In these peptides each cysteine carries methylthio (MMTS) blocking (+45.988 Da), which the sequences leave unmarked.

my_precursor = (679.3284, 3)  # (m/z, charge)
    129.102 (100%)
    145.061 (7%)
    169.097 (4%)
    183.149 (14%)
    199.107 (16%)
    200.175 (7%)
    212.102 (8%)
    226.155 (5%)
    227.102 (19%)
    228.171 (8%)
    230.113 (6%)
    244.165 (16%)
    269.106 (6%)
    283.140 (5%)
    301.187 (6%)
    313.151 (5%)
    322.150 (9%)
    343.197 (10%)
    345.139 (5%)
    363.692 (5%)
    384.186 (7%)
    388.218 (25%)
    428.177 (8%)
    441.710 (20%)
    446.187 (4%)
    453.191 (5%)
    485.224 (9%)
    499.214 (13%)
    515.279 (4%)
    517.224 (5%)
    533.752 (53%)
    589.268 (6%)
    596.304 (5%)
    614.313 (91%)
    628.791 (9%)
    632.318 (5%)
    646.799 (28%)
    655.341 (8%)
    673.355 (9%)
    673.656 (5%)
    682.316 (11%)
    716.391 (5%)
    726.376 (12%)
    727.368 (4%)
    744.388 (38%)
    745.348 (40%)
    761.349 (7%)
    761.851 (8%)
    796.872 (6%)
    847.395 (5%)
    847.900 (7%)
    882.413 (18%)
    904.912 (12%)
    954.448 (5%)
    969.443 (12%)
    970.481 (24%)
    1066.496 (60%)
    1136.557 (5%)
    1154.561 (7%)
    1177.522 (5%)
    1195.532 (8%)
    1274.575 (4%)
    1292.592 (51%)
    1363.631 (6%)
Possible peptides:
* KVDTAGTAPEPSHMPESGPK, probability 99%
Modifications: none | Calculated mass: 2034.9681 Da | Matched intensity: 92% | Bonds covered: 16 of 19 | Observed mass: 2034.963 Da | Residues whose order the peaks leave open: G6-T7, P15-E16, P19-K20
Matched peaks: y(1)-H2O (129.102) | y(6) (614.313) | y(10) (1066.496) | y(10)++ (533.752) | y(12) (1292.592) | y(7) (745.348) | b(8) (744.388) | y(12)++ (646.799) | y(4) (388.218) | b(10) (970.481) | y(8)++ (441.710) | internal PE (227.102) | y(8) (882.413) | internal PE-CO (199.107) | y(2) (244.165) | b(8)-H2O (726.376) | y(18)++ (904.912) | y(9) (969.443) | y(13)++ (682.316) | b(3) (343.197) | y(9)++ (485.224) | b(7) (673.355) | internal PSH (322.150) | b(2) (228.171) | y(11) (1195.532) | internal TAG-H2O (212.102) | b(7)-H2O (655.341) | y(15)++ iso1 (761.851) | b(12) (1154.561) | y(15)++ (761.349) | internal SG (145.061) | a(2) (200.175) | y(17)++ iso1 (847.900) | internal TAG (230.113) | y(13) (1363.631) | internal HM (269.106) | y(3) (301.187) | y(16)++ (796.872) | y(11)-H2O++ (589.268) | b(8)-H2O++ (363.692) | y(2)-H2O (226.155) | a(8) (716.391) | y(6)-H2O (596.304) | y(17)++ (847.395) | y(19)++ (954.448) | internal PSHM (453.191) | prec-NH3+++ (673.656) | b(12)-H2O (1136.557) | y(11)-H2O (1177.522) | internal DTAG (345.139) | b(8)-NH3 (727.368) | internal AP (169.097) | y(12)-H2O (1274.575) | b(5) (515.279)

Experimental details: The sample was obtained from Marchantia polymorpha. Digestion of the proteins employed trypsin. Instrument and fragmentation method: Orbitrap Exploris 480, HCD.